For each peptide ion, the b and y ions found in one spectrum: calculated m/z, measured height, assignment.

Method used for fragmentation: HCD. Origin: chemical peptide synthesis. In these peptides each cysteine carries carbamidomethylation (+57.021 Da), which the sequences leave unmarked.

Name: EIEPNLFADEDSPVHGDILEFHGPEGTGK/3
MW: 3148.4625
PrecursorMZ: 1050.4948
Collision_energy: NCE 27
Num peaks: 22
243.134 56 b2
362.203 18 y4
372.177 24 b3
469.229 15 b4
588.299 17 y6
645.320 54 y7
696.356 20 b6
782.379 22 y8
797.386 35 y15^2
895.447 27 y17^2
929.448 21 y9
938.963 47 y18^2
996.477 21 y19^2
1029.489 22 b9
1058.490 21 y10
1060.998 24 y20^2
1118.511 54 y21^2
1154.030 100 y22^2
1227.564 100 y23^2
1284.658 62 y12
1389.654 77 y26^2
1456.707 23 y14

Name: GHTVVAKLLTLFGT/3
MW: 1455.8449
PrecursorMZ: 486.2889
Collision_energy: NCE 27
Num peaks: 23
120.066 86 y1
177.087 76 y2
195.088 100 b2
296.135 36 b3
324.155 16 y3
347.206 7 b7^2
395.204 19 b4
403.748 32 b8^2
460.290 30 b9^2
494.272 38 b5
510.814 33 b10^2
538.287 4 y5
565.309 46 b6
567.356 51 b11^2
631.890 17 y12^2
640.890 12 b12^2
669.401 6 b13^2
693.404 13 b7
806.488 8 b8
892.550 1 y8
919.572 5 b9
1020.620 4 b10
1133.704 3 b11

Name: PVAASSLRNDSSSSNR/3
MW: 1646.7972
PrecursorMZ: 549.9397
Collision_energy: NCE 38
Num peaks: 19
175.119 6 y1
197.128 13 b2
268.166 6 b3
289.162 1 y2
339.203 1 b4
376.194 1 y3
463.226 2 y4
511.734 1 y9^2
549.781 1 b11^2
550.258 3 y5
568.276 1 y10^2
611.792 3 y11^2
637.290 12 y6
655.308 12 y12^2
690.827 21 y13^2
726.345 100 y14^2
752.317 2 y7
775.880 36 y15^2
866.360 5 y8

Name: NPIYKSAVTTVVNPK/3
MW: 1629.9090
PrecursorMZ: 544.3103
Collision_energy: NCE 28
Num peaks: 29
147.113 61 y1
212.103 15 b2
244.166 46 y2
278.676 5 y5^2
325.187 25 b3
329.200 12 y6^2
358.208 25 y3
379.724 27 y7^2
387.711 6 b7^2
437.245 7 b8^2
457.277 71 y4
487.769 12 b9^2
488.250 6 b4
538.293 45 b10^2
556.345 70 y5
572.340 21 y11^2
587.827 5 b11^2
616.345 6 b5
637.361 4 b12^2
653.872 42 y12^2
657.393 94 y6
710.414 29 y13^2
758.441 100 y7
758.940 13 y14^2
774.414 24 b7
857.509 10 y8
873.483 14 b8
974.531 6 b9
1015.578 16 y10

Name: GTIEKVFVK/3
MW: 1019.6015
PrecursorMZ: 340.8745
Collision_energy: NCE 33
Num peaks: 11
147.113 100 y1
159.076 19 b2
197.128 10 y3^2
246.181 42 y2
310.710 6 y5^2
375.231 12 y6^2
393.250 55 y3
431.773 6 y7^2
492.318 36 y4
620.413 29 y5
749.456 31 y6

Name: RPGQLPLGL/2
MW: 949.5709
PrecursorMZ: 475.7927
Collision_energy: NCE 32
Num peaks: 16
132.102 26 y1
189.123 46 y2
220.124 2 b4^2
254.161 5 b2
276.666 10 b5^2
302.207 3 y3
325.193 25 b6^2
381.735 1 b7^2
399.260 21 y4
410.245 4 b8^2
439.241 23 b4
512.344 2 y5
552.325 100 b5
649.378 2 b6
762.462 59 b7
819.484 36 b8

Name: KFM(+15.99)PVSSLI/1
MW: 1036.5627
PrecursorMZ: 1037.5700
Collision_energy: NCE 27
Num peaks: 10
419.250 3 y4
423.206 58 b3
520.259 3 b4
615.371 100 y6
619.327 59 b5
706.359 28 b6
762.407 19 y7
793.391 30 b7
906.475 97 b8
909.475 4 y8

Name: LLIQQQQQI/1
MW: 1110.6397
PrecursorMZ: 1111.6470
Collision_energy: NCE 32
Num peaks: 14
132.102 3 y1
227.175 100 b2
260.160 16 y2
340.259 29 b3
388.219 9 y3
468.318 33 b4
516.278 6 y4
596.377 39 b5
644.336 5 y5
724.435 25 b6
772.395 4 y6
852.494 12 b7
885.479 2 y7
980.552 5 b8